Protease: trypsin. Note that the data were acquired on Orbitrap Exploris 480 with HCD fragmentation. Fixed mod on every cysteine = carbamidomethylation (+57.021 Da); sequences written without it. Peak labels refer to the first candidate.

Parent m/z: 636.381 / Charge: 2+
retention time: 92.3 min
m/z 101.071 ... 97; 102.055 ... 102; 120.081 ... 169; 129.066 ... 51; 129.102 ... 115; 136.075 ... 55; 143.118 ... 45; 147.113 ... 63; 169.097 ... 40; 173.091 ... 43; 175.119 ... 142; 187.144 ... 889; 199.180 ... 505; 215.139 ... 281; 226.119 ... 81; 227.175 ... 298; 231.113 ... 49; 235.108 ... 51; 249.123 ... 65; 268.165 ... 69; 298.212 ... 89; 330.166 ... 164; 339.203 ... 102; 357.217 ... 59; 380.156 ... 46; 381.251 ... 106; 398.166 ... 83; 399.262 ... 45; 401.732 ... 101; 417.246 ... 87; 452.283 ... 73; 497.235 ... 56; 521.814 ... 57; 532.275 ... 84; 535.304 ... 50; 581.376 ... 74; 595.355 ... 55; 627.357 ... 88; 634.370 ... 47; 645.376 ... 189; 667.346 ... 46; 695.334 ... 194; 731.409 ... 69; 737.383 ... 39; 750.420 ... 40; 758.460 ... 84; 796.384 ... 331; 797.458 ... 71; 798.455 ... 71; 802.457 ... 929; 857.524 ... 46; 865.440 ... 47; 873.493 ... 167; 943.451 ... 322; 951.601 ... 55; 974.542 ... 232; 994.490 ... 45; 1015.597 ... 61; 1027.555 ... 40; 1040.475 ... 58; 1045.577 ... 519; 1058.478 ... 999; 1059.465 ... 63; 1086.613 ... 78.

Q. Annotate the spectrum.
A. 175.119 (y1); 535.304 (y5); 634.370 (y6); 802.457 (y8); 401.732 (y8++); 873.493 (y9); 974.542 (y10); 1045.577 (y11); 227.175 (b2); 298.212 (b3); 399.262 (b4); 381.251 (b4-H2O); 452.283 (b5-H2O); 199.180 (a2); 268.165 (int(PAV)); 339.203 (int(APAV)); 120.081 (immonium F)

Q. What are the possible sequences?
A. LIATAPAVFGGVR, probable
Apparently also in the isolation window: TLDFTYDIER, 2+, precursor 636.81. Ions: 215.139 (b2); 330.166 (b3); 417.246 (y3); 532.275 (y4); 695.334 (y5); 796.384 (y6); 943.451 (y7); 1058.478 (y8)